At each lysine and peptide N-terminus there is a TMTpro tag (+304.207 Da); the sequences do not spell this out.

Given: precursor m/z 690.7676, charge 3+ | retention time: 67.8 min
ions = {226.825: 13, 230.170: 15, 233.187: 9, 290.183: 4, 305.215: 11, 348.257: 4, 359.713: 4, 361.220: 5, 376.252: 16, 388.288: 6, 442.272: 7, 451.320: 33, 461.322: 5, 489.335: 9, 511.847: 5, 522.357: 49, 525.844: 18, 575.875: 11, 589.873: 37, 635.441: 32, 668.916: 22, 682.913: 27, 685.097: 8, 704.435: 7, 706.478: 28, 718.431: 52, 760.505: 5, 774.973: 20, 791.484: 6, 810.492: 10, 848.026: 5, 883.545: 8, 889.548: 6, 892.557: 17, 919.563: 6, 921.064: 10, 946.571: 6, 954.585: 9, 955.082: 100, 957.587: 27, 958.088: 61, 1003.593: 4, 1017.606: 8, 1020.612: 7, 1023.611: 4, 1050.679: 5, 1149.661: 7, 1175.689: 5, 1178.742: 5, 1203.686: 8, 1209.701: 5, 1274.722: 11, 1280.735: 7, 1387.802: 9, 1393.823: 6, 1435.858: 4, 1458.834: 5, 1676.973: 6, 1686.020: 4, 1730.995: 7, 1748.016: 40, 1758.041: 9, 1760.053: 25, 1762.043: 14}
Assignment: ALKEQWAIAK
Match confidence: 99%
Modified residues: only the fixed ones
Precursor mass error: -0.4 ppm
Share of listed intensity explained: 45%
Backbone bonds with an ion: 9 of 9
Taxon: Bdellovibrio bacteriovorus
Order not fixed by the main ion series: none
Annotated peaks: intact tag 305.22 | a1 348.26 | b1 376.25 | y1 451.32 | b3^2 461.32 | b2 489.34 | y2 522.36 | b4^2 525.84 | b5^2 589.87 | y3 635.44 | b6^2 682.91 | precursor-17^3 685.10 | y4 706.48 | b7^2 718.43 | b8^2 774.97 | y8^2 791.48 | b9^2 810.49 | y9^2 848.03 | y5 892.56 | y6-17 1003.59 | y6 1020.61 | b4 1050.68 | y7 1149.66 | b5 1178.74 | b7 1435.86

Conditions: Proteins were proteolysed with trypsin. Measurements were performed with Orbitrap Fusion Lumos as the instrument.